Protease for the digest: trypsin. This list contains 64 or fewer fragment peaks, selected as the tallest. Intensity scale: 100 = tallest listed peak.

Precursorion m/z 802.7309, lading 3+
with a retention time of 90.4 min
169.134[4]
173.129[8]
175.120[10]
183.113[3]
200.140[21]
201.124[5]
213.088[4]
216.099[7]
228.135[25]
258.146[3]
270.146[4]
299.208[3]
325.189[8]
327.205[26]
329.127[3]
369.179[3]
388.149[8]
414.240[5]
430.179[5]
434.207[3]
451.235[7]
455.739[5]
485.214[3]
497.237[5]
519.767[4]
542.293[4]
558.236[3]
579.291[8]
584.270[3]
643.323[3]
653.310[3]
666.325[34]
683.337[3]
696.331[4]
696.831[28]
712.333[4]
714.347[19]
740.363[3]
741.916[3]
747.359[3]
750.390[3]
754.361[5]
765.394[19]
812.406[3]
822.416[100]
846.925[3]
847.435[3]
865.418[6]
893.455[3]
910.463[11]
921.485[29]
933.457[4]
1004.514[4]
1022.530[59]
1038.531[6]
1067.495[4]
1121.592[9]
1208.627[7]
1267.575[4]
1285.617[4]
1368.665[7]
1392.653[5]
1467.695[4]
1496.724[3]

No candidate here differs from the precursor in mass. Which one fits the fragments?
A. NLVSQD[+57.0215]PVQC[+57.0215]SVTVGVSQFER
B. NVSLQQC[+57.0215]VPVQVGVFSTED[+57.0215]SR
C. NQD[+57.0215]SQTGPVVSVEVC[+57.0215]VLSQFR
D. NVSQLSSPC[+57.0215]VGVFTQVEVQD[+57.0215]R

Answer: A

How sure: fairly high, 90%
What each peak is: 173.13 = int. VT-CO, 175.12 = y1, 183.11 = int. VT-H2O, 200.14 = a2, 201.12 = int. VT, 216.10 = int. SQ, 228.14 = b2, 258.15 = int. TVG, 299.21 = a3, 325.19 = int. PVQ, 327.21 = b3, 369.18 = int. D[+57.0215]PV, 388.15 = int. SQD[+57.0215], 414.24 = b4, 434.21 = y3-NH3, 451.24 = y3, 497.24 = int. QD[+57.0215]PV, 542.29 = b5, 579.29 = y4, 666.33 = y5, 696.33 = b6-H2O, 714.35 = b6, 765.39 = y6, 822.42 = y7, 846.93 = y15++, 910.46 = b8, 921.49 = y8, 1004.51 = y9-H2O, 1022.53 = y9, 1038.53 = b9, 1121.59 = y10, 1208.63 = y11, 1267.58 = b11-H2O, 1368.67 = y12, 1467.70 = b13-H2O, 1496.72 = y13